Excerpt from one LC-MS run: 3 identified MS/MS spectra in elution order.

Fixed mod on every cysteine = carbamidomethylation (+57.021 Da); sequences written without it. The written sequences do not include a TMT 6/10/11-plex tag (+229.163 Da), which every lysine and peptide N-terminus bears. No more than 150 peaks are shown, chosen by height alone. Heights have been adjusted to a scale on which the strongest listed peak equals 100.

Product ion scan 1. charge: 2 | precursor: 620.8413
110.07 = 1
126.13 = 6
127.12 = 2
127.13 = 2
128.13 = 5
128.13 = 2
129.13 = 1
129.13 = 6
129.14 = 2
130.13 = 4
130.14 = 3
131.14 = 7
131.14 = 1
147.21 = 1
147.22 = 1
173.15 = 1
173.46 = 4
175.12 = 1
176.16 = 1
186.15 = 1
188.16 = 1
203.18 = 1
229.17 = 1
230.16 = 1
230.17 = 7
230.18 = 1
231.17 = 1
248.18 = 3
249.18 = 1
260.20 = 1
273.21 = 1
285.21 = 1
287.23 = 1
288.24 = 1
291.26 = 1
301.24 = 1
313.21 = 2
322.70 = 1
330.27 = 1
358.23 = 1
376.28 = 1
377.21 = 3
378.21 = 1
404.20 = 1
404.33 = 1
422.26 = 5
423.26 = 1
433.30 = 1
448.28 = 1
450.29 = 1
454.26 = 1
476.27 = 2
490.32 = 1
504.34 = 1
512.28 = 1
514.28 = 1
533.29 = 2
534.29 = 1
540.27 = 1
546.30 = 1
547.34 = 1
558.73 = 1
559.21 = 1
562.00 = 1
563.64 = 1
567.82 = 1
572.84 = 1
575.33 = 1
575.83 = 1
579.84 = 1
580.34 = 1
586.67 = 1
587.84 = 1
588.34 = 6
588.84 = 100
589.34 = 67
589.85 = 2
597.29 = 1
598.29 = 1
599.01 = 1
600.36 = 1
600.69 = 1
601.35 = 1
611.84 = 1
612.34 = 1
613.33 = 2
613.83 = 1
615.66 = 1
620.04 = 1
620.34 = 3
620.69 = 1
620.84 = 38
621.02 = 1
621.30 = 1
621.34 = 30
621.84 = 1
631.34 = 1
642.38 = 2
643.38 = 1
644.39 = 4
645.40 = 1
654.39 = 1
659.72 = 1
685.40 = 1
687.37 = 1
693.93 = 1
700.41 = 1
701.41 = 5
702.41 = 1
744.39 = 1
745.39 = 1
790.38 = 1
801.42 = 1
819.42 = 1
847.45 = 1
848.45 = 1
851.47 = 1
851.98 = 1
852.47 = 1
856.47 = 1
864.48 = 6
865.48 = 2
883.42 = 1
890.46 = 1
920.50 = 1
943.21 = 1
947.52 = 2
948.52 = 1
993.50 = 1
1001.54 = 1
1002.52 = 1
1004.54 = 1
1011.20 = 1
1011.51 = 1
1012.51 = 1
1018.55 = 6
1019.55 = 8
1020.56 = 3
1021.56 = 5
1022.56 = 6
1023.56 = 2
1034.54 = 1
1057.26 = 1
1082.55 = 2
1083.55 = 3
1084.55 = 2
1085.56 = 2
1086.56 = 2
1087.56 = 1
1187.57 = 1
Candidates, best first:
1. M[+15.9949]YGPGGGK | 0.90
Precursor mass error: -0.6 ppm
Bond coverage: 7 of 7
Residues the ladder does not order: none
Identified fragments:
reporter ion: 126.13
reporter ion: 127.12
reporter ion: 127.13
reporter ion: 128.13
reporter ion: 128.13
reporter ion: 129.13
reporter ion: 129.13
reporter ion: 129.14
reporter ion: 130.13
reporter ion: 130.14
reporter ion: 131.14
reporter ion: 131.14
cleaved tag: 230.17
cleaved tag 13C: 231.17
y5^2+: 322.70
y1: 376.28
b1: 377.21
b1 13C: 378.21
y2: 433.30
b2-CH4SO: 476.27
y3: 490.32
a2: 512.28
b3-CH4SO: 533.29
b3-CH4SO 13C: 534.29
b2: 540.27
y4: 547.34
precursor-CH4SO^2+: 588.84
precursor-CH4SO^2+ 13C: 589.34
precursor-CH4SO^2+ 13C2: 589.85
b3: 597.29
b3 13C: 598.29
precursor-H2O^2+: 611.84
precursor-H2O^2+ 13C: 612.34
precursor^2+: 620.84
precursor^2+ 13C: 621.34
precursor^2+ 13C2: 621.84
y5: 644.39
y5 13C: 645.40
b5-CH4SO: 687.37
y6: 701.41
y6 13C: 702.41
b6-CH4SO: 744.39
b6-H2O: 790.38
y7-NH3: 847.45
y7-NH3 13C: 848.45
y7: 864.48
y7 13C: 865.48

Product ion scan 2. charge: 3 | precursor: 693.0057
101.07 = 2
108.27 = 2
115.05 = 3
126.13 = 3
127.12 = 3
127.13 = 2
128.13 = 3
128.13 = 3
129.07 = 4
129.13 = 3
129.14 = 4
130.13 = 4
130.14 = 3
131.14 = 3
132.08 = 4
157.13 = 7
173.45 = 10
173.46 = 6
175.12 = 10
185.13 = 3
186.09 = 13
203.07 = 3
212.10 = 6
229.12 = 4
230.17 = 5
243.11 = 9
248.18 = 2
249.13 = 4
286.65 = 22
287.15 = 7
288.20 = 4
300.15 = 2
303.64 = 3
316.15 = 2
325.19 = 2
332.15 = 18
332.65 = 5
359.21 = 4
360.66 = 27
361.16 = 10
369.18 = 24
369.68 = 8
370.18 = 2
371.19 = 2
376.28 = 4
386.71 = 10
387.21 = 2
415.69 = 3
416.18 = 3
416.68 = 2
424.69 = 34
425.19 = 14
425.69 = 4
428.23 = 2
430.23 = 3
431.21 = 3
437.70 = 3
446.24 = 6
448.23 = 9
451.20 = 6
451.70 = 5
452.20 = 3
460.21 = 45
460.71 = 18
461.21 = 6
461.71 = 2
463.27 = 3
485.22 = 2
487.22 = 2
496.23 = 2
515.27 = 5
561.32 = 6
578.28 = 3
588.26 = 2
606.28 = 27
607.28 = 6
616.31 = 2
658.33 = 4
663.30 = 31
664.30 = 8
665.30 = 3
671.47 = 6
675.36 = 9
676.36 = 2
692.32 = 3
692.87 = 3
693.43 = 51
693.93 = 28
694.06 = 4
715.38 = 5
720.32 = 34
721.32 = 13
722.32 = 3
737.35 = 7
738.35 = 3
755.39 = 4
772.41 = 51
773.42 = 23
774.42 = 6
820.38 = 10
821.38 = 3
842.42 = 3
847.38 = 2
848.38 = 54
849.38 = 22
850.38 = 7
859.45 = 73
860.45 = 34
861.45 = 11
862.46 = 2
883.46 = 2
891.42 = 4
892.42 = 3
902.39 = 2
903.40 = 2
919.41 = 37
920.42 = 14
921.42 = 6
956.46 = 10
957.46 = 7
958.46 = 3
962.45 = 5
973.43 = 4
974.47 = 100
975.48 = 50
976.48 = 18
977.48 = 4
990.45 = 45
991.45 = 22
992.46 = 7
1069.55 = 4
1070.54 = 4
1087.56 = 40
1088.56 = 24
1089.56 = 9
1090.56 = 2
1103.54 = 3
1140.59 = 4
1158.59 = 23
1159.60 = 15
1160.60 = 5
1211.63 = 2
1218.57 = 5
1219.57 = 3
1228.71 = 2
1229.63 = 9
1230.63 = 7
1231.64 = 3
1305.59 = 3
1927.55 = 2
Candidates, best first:
1. ESCGGQAAIDSPNLCLR | 0.99
Precursor mass error: +1.0 ppm
Bond coverage: 16 of 16
Residues the ladder does not order: none
Identified fragments:
immonium Q: 101.07
internal GG: 115.05
reporter ion: 126.13
reporter ion: 127.12
reporter ion: 127.13
reporter ion: 128.13
reporter ion: 128.13
reporter ion: 129.13
reporter ion: 129.14
reporter ion: 130.13
reporter ion: 130.14
reporter ion: 131.14
internal AI-CO: 157.13
y1: 175.12
internal AI: 185.13
internal GQ: 186.09
internal DS: 203.07
internal PN: 212.10
internal ID: 229.12
cleaved tag: 230.17
internal GGQ: 243.11
y2: 288.20
internal AID: 300.15
internal IDS: 316.15
internal PNL: 325.19
b1: 359.21
internal AAID: 371.19
y6^2+: 386.71
y6^2+ 13C: 387.21
b2-H2O: 428.23
y7^2+: 430.23
y3-NH3: 431.21
b2: 446.24
y3: 448.23
internal PNLC: 485.22
y4: 561.32
a3: 578.28
b3-H2O: 588.26
b3: 606.28
b3 13C: 607.28
y5-NH3: 658.33
b4: 663.30
b4 13C: 664.30
b4 13C2: 665.30
y5: 675.36
y5 13C: 676.36
a5: 692.32
b5: 720.32
b5 13C: 721.32
y6-NH3: 755.39
y6: 772.41
y6 13C: 773.42
y6 13C2: 774.42
a6: 820.38
a6 13C: 821.38
y7-NH3: 842.42
b6: 848.38
b6 13C: 849.38
b6 13C2: 850.38
y7: 859.45
y7 13C: 860.45
y7 13C2: 861.45
y7 13C3: 862.46
a7: 891.42
a7 13C: 892.42
b7-NH3: 902.39
b7-NH3 13C: 903.40
b7: 919.41
b7 13C: 920.42
b7 13C2: 921.42
y8-H2O: 956.46
y8-H2O 13C: 957.46
y8-H2O 13C2: 958.46
a8: 962.45
b8-NH3: 973.43
y8: 974.47
y8 13C: 975.48
y8 13C2: 976.48
y8 13C3: 977.48
b8: 990.45
b8 13C: 991.45
b8 13C2: 992.46
y9-H2O: 1069.55
y9-H2O 13C: 1070.54
y9: 1087.56
y9 13C: 1088.56
y9 13C2: 1089.56
y9 13C3: 1090.56
b9: 1103.54
y10-H2O: 1140.59
y10: 1158.59
y10 13C: 1159.60
y10 13C2: 1160.60
b10: 1218.57
b10 13C: 1219.57
y11: 1229.63
y11 13C: 1230.63
y11 13C2: 1231.64
b11: 1305.59

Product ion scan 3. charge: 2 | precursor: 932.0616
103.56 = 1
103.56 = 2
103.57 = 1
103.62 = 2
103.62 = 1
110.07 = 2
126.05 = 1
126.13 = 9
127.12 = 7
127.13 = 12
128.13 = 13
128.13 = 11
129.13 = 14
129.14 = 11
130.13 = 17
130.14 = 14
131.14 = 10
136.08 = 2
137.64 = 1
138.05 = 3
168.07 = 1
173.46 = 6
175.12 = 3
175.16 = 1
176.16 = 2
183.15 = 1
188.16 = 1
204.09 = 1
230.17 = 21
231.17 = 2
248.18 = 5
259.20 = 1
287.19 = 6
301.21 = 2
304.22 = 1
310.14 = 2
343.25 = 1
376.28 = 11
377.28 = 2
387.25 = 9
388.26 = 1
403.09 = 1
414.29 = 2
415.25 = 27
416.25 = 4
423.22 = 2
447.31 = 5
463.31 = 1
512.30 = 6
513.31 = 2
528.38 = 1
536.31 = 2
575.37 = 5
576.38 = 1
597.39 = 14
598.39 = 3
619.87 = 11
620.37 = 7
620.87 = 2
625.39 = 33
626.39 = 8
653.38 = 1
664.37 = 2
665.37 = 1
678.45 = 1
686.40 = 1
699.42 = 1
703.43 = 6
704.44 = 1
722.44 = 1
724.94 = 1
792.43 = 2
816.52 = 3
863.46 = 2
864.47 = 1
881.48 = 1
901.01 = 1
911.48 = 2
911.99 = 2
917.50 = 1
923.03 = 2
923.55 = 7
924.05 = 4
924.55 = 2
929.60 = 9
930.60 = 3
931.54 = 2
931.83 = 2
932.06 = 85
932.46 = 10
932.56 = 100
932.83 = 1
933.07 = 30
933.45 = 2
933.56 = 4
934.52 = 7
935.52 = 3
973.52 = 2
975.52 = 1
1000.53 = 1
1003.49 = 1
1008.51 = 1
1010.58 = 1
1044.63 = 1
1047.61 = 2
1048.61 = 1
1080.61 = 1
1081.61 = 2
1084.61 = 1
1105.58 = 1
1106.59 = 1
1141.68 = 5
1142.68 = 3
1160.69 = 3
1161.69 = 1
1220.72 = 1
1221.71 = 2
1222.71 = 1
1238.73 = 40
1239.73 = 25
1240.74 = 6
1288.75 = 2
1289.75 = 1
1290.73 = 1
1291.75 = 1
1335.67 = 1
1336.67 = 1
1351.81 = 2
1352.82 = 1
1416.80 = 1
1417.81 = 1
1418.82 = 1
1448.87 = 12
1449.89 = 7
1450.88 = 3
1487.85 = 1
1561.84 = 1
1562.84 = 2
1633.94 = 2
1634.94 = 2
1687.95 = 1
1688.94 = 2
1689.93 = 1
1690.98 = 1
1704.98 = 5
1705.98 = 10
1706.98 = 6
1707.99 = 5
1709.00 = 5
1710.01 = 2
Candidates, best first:
1. GQPLPPDLLQQAK | 0.99
Precursor mass error: +3.0 ppm
Bond coverage: 12 of 12
Residues the ladder does not order: none
Identified fragments:
reporter ion: 126.13
reporter ion: 127.12
reporter ion: 127.13
reporter ion: 128.13
reporter ion: 128.13
reporter ion: 129.13
reporter ion: 129.14
reporter ion: 130.13
reporter ion: 130.14
reporter ion: 131.14
cleaved tag: 230.17
cleaved tag 13C: 231.17
a1: 259.20
b1: 287.19
internal PPD: 310.14
y1: 376.28
y1 13C: 377.28
a2: 387.25
a2 13C: 388.26
b2: 415.25
b2 13C: 416.25
internal LPPD: 423.22
y2: 447.31
b3: 512.30
b3 13C: 513.31
internal PPDLL: 536.31
y3: 575.37
a4: 597.39
a4 13C: 598.39
y9^2+: 619.87
y9^2+ 13C: 620.37
y9^2+ 13C2: 620.87
b4: 625.39
b4 13C: 626.39
internal PPDLLQ: 664.37
internal PPDLLQ 13C: 665.37
y4-NH3: 686.40
y4: 703.43
y4 13C: 704.44
b5: 722.44
y11^2+: 724.94
y5: 816.52
precursor-NH3^2+: 923.55
precursor-NH3^2+ 13C: 924.05
precursor-NH3^2+ 13C2: 924.55
y6: 929.60
y6 13C: 930.60
precursor^2+: 932.06
precursor^2+ 13C: 932.56
precursor^2+ 13C2: 933.07
precursor^2+ 13C3: 933.56
b7: 934.52
b7 13C: 935.52
y7: 1044.63
b8: 1047.61
b8 13C: 1048.61
y8: 1141.68
y8 13C: 1142.68
b9: 1160.69
b9 13C: 1161.69
y9-H2O: 1220.72
y9-NH3: 1221.71
y9-NH3 13C: 1222.71
y9: 1238.73
y9 13C: 1239.73
y9 13C2: 1240.74
b10: 1288.75
b10 13C: 1289.75
y10: 1351.81
y10 13C: 1352.82
b11: 1416.80
b11 13C: 1417.81
b11 13C2: 1418.82
y11: 1448.87
y11 13C: 1449.89
y11 13C2: 1450.88
b12: 1487.85

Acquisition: Sampled organism(s): Homo sapiens. Experimental condition: material: sperm from semen; clinical group: normal. Enzymatic digestion was performed using trypsin. Acquisition details: instrument Orbitrap Fusion, fragmentation HCD.